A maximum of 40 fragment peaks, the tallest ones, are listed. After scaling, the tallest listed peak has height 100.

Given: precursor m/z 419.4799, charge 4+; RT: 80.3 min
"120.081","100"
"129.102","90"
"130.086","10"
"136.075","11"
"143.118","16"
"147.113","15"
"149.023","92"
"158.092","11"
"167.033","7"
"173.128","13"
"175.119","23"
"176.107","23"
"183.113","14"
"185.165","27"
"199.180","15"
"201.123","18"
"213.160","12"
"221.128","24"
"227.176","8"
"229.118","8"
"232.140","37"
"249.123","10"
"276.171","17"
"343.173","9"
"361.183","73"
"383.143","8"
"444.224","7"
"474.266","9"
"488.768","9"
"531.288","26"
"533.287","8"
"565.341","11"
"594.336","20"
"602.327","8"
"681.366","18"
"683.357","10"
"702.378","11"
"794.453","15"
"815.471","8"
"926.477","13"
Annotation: y1 175.119; y2 232.140; y3 361.183; y4 474.266; y5 531.288; y6 602.327; b2 276.171; b8^2+ 488.768; y1-NH3 158.092; y3-H2O 343.173; y7-H2O 681.366; int(PFAQ) 444.224; imm(F) 120.081
ID: FKPFAQKEPAGLEGR
Certainty: 98%
Mods: none
Chemical formula: C77H119N21O21
Calculated mass: 1673.8889 Da
Error: +0.9 ppm
Backbone bonds with an ion: 8 of 14
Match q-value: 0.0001

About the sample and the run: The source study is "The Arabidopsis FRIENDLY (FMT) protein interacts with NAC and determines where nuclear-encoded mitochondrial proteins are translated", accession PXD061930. The sample was taken from Arabidopsis thaliana. The sample: material: seedlings; time: 8 days growth, 6 h biotin labelling; medium: liquid medium; extract: streptavidin-purified biotinylated proteins, on-bead trypsin digest. Enzymatic digestion was performed using trypsin. Mass spectrometer used: Q Exactive Plus.